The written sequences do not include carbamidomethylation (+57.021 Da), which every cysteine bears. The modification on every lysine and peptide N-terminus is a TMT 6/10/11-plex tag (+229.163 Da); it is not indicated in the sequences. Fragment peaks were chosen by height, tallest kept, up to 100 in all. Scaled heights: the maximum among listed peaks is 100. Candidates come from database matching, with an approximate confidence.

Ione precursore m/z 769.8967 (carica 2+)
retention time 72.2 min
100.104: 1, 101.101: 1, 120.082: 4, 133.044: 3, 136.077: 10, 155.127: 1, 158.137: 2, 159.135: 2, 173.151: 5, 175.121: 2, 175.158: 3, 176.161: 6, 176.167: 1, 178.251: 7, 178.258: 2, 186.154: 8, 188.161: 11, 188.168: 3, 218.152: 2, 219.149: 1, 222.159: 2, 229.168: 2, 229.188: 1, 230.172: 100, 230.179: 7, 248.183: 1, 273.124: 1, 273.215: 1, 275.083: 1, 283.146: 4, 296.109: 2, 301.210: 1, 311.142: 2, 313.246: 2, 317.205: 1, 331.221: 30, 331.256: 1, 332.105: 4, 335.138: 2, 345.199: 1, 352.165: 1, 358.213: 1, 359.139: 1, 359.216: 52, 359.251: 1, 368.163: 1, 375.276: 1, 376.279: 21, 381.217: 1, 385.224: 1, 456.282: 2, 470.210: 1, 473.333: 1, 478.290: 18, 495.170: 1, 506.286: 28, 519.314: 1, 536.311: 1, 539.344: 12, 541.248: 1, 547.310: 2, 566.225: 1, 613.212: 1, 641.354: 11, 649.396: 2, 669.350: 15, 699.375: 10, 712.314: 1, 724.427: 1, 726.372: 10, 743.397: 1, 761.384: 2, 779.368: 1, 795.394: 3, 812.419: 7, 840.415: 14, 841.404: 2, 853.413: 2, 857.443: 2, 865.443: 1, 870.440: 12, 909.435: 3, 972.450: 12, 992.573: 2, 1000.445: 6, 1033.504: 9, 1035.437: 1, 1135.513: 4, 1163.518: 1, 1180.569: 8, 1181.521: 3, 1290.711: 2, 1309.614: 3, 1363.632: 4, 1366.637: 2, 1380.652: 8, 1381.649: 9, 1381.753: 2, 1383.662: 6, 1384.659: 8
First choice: EFYGNCYK
Confidence in the match: firm, 99%
Competing matches: none
Elemental formula: C65[13C]8H105N13[15N]2O19S; Error: +9.6 ppm; Matched intensity: 71%; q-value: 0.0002; Species: Desulfitobacterium hafniense
Annotated peaks: Imm-F at 120.082 | Imm-C(cam) at 133.044 | Imm-Y at 136.077 | tag ion at 230.172 | int. NC at 275.083 | int. FY-CO at 283.146 | int. FY at 311.142 | a1 at 331.221 | int. GNC at 332.105 | int. YGN at 335.138 | b1 at 359.216 | y1-NH3 at 359.251 | int. FYG at 368.163 | y1 at 376.279 | a2 at 478.290 | int. YGNC at 495.170 | b2 at 506.286 | y2 at 539.344 | a3 at 641.354 | b3 at 669.350 | y3 at 699.375 | b4 at 726.372 | p-NH3²⁺ at 761.384 | a5 at 812.419 | b5 at 840.415 | y5-NH3 at 853.413 | y5 at 870.440 | a6 at 972.450 | b6 at 1000.445 | y6 at 1033.504 | a7 at 1135.513 | b7 at 1163.518 | y7 at 1180.569

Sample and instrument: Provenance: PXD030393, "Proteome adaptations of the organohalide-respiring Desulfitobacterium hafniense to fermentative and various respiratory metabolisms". The specimen is from Desulfitobacterium hafniense DCB-2. Recorded for this sample: strain: DCB-2; material: cells; extract: OFF-Gel peptide fraction; fraction: 07. Digestion of the proteins employed trypsin. Tandem mass spectra were obtained on Orbitrap Fusion Lumos by means of HCD fragmentation.